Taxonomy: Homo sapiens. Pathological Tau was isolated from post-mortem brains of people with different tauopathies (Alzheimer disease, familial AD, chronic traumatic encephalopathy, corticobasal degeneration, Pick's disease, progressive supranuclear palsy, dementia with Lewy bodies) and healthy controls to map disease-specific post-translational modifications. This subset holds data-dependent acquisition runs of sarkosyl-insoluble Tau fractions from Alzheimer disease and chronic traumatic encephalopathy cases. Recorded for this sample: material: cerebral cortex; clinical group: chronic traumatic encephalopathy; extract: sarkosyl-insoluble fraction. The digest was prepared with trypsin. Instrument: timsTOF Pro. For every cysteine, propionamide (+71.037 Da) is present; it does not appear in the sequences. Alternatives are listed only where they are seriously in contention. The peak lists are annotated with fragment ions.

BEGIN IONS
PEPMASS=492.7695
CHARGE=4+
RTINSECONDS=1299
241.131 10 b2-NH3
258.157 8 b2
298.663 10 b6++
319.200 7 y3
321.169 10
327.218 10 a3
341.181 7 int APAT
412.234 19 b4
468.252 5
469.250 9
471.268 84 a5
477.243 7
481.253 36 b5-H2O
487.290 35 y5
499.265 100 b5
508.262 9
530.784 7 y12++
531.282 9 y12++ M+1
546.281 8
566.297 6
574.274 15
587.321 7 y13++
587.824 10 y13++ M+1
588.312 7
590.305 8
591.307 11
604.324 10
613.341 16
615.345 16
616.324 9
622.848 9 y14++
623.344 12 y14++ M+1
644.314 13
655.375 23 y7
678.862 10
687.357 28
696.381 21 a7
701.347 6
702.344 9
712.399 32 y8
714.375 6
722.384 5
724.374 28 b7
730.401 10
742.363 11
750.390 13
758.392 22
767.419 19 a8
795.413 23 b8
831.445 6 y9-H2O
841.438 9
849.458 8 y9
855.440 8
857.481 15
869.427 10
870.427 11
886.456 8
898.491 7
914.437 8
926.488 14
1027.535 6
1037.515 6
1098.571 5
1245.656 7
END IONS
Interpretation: TRPGSPQALGGPHGPAPATAK (high, 99%)
Monoisotopic mass: 1967.0337 Da
Error: +7.7 ppm
Share of listed intensity explained: 58%
Bonds covered: 12 of 20
Protein: Caskin-1 (CASKIN1, Q8WXD9)
Protein's organism: Homo sapiens